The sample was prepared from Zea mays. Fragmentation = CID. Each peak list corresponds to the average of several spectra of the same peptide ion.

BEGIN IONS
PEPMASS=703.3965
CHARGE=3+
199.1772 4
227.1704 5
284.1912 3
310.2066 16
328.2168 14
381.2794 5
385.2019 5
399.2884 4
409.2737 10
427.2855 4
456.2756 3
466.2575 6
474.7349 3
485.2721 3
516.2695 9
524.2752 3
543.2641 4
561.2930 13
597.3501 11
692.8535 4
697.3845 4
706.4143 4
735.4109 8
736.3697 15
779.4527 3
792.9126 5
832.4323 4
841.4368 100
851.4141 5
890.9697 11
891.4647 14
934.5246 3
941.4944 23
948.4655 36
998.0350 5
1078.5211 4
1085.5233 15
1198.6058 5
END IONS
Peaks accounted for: 199.1772 is a2 | 227.1704 is b2 | 310.2066 is b3-H2O | 328.2168 is b3 | 385.2019 is internal PISS | 399.2884 is a4 | 409.2737 is b4-H2O | 427.2855 is b4 | 474.7349 is y8^2 | 543.2641 is y9^2 | 597.3501 is internal PISSVI | 692.8535 is y12^2 | 697.3845 is p-H2O^3 | 736.3697 is y13^2 | 792.9126 is y14^2 | 832.4323 is y15-H2O^2 | 841.4368 is y15^2 | 851.4141 is y7 | 890.9697 is y16^2 | 891.4647 is y16^2 M+1 | 941.4944 is y17^2 | 948.4655 is y8 | 998.0350 is y18^2 | 1085.5233 is y9 | 1198.6058 is y10
Best match: ILTVPISSVIHPGYEEVVR (0.99)
Mods: none
Calculated mass: 2107.1677 Da